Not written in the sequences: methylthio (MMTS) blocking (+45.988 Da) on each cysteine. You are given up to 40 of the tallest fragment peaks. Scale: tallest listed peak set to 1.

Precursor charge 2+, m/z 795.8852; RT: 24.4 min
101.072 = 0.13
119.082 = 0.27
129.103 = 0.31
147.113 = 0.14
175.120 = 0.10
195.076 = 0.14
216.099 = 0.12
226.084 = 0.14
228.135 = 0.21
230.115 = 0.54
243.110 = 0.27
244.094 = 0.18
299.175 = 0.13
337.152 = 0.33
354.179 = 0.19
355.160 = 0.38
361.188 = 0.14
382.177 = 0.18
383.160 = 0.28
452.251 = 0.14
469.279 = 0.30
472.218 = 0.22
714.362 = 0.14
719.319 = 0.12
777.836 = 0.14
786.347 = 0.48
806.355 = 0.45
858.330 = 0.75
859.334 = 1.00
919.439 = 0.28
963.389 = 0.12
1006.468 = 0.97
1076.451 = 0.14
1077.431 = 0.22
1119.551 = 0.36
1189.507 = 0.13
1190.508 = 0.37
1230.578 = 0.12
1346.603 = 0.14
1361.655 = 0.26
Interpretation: TQNQISISNDDEVK
Confidence: 99%
Modifications: none; Molecular formula: C64H107N19O28; Theoretical neutral mass: 1589.7533 Da; Intensity explained: 35%; Bonds covered: 7 of 13; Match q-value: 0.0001; Species: Saccharomyces cerevisiae
Peak annotations: 101.072 immonium Q, 129.103 y1-H2O, 147.113 y1, 230.115 b2, 472.218 b4, 719.319 y6, 806.355 y7, 919.439 y8, 1006.468 y9, 1119.551 y10, 1230.578 y11-NH3, 1361.655 y12

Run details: Origin (species): Saccharomyces cerevisiae. Sample conditions: material: mitochondria; method: Orbitrap Exploris 480, DDA positive mode. The protease used was trypsin.